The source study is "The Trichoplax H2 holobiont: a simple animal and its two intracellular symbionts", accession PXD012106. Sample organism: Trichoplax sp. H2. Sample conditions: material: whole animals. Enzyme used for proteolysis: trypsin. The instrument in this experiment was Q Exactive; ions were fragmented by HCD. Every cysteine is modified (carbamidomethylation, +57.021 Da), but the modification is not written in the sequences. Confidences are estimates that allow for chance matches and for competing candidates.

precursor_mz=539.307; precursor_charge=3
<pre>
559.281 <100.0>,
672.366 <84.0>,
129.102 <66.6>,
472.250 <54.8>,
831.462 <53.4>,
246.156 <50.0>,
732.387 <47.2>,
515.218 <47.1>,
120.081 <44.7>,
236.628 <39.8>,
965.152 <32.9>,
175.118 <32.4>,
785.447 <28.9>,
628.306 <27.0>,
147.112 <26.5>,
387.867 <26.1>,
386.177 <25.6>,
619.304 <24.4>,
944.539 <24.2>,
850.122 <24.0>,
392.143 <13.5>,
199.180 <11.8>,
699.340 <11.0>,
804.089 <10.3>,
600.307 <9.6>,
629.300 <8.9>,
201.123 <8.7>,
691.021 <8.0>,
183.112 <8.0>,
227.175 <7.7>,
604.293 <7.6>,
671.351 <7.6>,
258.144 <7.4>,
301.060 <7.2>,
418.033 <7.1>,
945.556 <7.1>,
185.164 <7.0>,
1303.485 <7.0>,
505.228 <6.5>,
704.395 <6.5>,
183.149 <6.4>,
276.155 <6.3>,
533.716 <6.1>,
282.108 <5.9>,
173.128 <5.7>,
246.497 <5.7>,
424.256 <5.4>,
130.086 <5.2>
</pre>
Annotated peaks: 175.12 is y1 +R, 246.16 is y2 +A, 472.25 is y4 +PE, 236.63 is y4++, 559.28 is y5 +S, 672.37 is y6 +L, 785.45 is y7 +I, 619.30 is b5, 732.39 is b6 +I, 831.46 is b7 +V, 944.54 is b8 +I, 704.40 is a6, 173.13 is internal LS-CO, 183.11 is internal LS-H2O, 199.18 is internal IL-CO, 201.12 is internal LS, 227.18 is internal IL, 392.14 is internal DFE, 505.23 is internal DFEI, 120.08 is F immonium
Suggested sequence: KVDFEIVILSPEAR (confidence 99%)
Molecular formula: C74H122N18O22 | Calculated mass: 1614.8981 Da | Intensity explained: 61% | Bonds covered: 8 of 13 | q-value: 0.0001 | Protein match: Kinesin-like protein 6 (TRIADDRAFT_53800, B3RQ73) | Location: 603-616 | Observed mass: 1614.899 Da